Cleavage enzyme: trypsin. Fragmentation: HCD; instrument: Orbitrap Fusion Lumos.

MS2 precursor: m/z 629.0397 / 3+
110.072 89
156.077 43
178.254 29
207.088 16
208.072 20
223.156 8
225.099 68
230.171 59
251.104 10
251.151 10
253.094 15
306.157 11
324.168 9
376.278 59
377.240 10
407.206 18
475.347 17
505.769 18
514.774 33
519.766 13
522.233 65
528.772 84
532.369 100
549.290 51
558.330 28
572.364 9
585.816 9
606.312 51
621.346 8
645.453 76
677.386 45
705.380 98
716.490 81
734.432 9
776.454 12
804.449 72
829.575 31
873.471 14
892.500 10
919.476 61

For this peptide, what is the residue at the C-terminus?
K, lysine.

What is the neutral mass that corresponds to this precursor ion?
1884.097 Da, obtained as 3 × (m/z − 1.00728).

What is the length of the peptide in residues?
Number of residues: 14.

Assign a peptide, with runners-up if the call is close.
(+229.16)-FGDGVVN(+0.98)HLALGVK(+229.16) (prob. 99%)

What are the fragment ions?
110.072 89 immonium H
156.077 43 ?
178.254 29 ?
207.088 16 ?
208.072 20 ?
223.156 8 int(HL-28)
225.099 68 int(N(+0.98)H-28)
230.171 59 whole tag
251.104 10 ?
251.151 10 int(HL)
253.094 15 int(N(+0.98)H)
306.157 11 ?
324.168 9 ?
376.278 59 y1
377.240 10 b1
407.206 18 ?
475.347 17 y2
505.769 18 ?
514.774 33 ?
519.766 13 b8-18(2+)
522.233 65 ?
528.772 84 b8(2+)
532.369 100 y3
549.290 51 b3
558.330 28 ?
572.364 9 ?
585.816 9 ?
606.312 51 b4
621.346 8 ?
645.453 76 y4
677.386 45 a5
705.380 98 b5
716.490 81 y5
734.432 9 ?
776.454 12 a6
804.449 72 b6
829.575 31 y6
873.471 14 ?
892.500 10 ?
919.476 61 b7